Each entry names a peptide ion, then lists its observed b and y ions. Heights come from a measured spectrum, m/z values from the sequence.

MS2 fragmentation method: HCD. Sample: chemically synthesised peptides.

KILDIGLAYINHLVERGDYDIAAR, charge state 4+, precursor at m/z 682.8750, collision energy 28
1073.556=50.0 y19++;988.503=83.4 y17++;987.587=16.7 b9;952.984=66.7 y16++;
871.453=50.0 y15++;867.466=33.3 y23+++;829.771=100.0 y22+++;824.524=33.3 b8;
814.911=100.0 y14++;792.077=50.0 y21+++;757.889=50.0 y13++;753.734=66.7 y20+++;
716.039=100.0 y19+++;708.367=16.7 y6;689.360=83.4 y12++;676.390=16.7 b12++;
674.377=33.3 b18+++;659.338=33.3 y17+++;635.659=33.3 y16+++;632.818=50.0 y11++;
543.609=33.3 y14+++;505.595=16.7 y13+++;470.297=16.7 b4;430.277=33.3 y4;
242.186=33.3 b2;175.119=16.7 y1

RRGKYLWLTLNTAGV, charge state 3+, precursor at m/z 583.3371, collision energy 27
815.962=65.0 b14++;788.451=18.0 y8;787.452=100.0 b13++;774.473=3.0 b6;
751.933=44.0 b12++;701.409=45.0 b11++;644.388=22.0 b10++;587.846=8.0 b9++;
574.320=2.0 y6;537.322=6.0 b8++;480.780=4.0 b7++;347.193=3.0 y4;
246.145=8.0 y3;175.108=55.0 y2;118.086=24.0 y1

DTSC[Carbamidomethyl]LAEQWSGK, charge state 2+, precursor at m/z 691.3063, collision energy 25
1178.478=3.0 b10;1165.531=21.0 y10;1091.446=7.0 b9;1078.499=22.0 y9;
918.468=49.0 y8;905.367=5.0 b8;805.384=100.0 y7;777.308=8.0 b7;
734.347=45.0 y6;648.266=12.0 b6;633.793=3.0 y11++;605.304=20.0 y5;
583.269=26.0 y10++;577.229=15.0 b5;539.753=14.0 y9++;477.246=25.0 y4;
464.145=11.0 b4;304.114=2.0 b3;291.166=26.0 y3;217.082=13.0 b2;
204.134=16.0 y2;147.113=4.0 y1

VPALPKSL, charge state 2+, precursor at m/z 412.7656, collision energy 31
725.456=15.0 y7;628.403=22.0 y6;557.366=24.0 y5;444.282=76.0 y4;
363.231=100.0 y7++;347.229=4.0 y3;268.166=4.0 b3;219.134=13.0 y2;
197.128=10.0 b2;132.102=7.0 y1

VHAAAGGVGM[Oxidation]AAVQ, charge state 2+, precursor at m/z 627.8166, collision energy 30
1108.557=19.0 b13;1009.488=43.0 b12;938.451=17.0 b11;867.414=14.0 b10;
720.379=20.0 b9;663.357=19.0 b8;592.276=2.0 y6;564.289=8.0 b7;
554.782=4.0 b13++;507.267=4.0 b6;505.248=31.0 b12++;469.729=88.0 b11++;
450.246=9.0 b5;434.211=100.0 b10++;388.219=4.0 y4;379.209=5.0 b4;
360.693=10.0 b9++;317.182=3.0 y3;308.172=6.0 b3;246.145=39.0 y2;
237.135=9.0 b2;147.076=62.0 y1

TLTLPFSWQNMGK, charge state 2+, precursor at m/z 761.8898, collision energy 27
1308.641=14.0 y11;1207.593=6.0 y10;1094.509=100.0 y9;997.456=4.0 y8;
850.388=7.0 y7;763.356=3.0 y6;604.300=9.0 y10++;577.276=3.0 y5;
547.758=34.0 y9++;449.218=3.0 y4;429.271=4.0 b4;335.175=2.0 y3;
316.187=32.0 b3;215.139=25.0 b2;204.134=4.0 y2;147.113=4.0 y1

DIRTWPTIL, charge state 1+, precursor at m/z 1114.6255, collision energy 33
999.599=100.0 y8;983.531=8.0 b8;886.515=12.0 y7;870.447=3.0 b7;
672.346=10.0 b5;629.366=7.0 y5;486.267=10.0 b4;443.286=28.0 y4;
385.219=15.0 b3;245.186=4.0 y2;229.118=4.0 b2

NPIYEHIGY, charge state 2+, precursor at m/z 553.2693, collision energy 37
991.488=4.0 y8;924.457=8.0 b8;894.436=30.0 y7;781.352=68.0 y6;
754.352=14.0 b6;618.288=63.0 y5;617.293=12.0 b5;496.248=14.0 y8++;
489.246=90.0 y4;488.250=8.0 b4;377.680=5.0 b6++;352.187=21.0 y3;
325.187=52.0 b3;239.103=69.0 y2;212.103=31.0 b2;182.081=100.0 y1

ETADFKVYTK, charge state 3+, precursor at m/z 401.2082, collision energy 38
900.483=6.0 y7;785.456=12.0 y6;638.387=47.0 y5;510.292=82.0 y4;
486.263=4.0 y8++;450.745=9.0 y7++;417.162=2.0 b4;411.224=87.0 y3;
319.697=7.0 y5++;248.160=100.0 y2;231.098=2.0 b2;147.113=83.0 y1

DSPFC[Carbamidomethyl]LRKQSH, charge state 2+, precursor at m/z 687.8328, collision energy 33
1219.589=4.0 b10;1172.599=6.0 y9;1132.557=4.0 b9;1075.547=7.0 y8;
1004.498=3.0 b8;928.478=10.0 y7;876.403=3.0 b7;768.448=6.0 y6;
655.363=7.0 y5;630.319=31.0 y10++;610.298=4.0 b10++;586.803=56.0 y9++;
566.782=2.0 b9++;538.277=5.0 y8++;499.262=3.0 y4;464.743=5.0 y7++;
371.167=4.0 y3;243.109=18.0 y2;203.066=6.0 b2;156.077=100.0 y1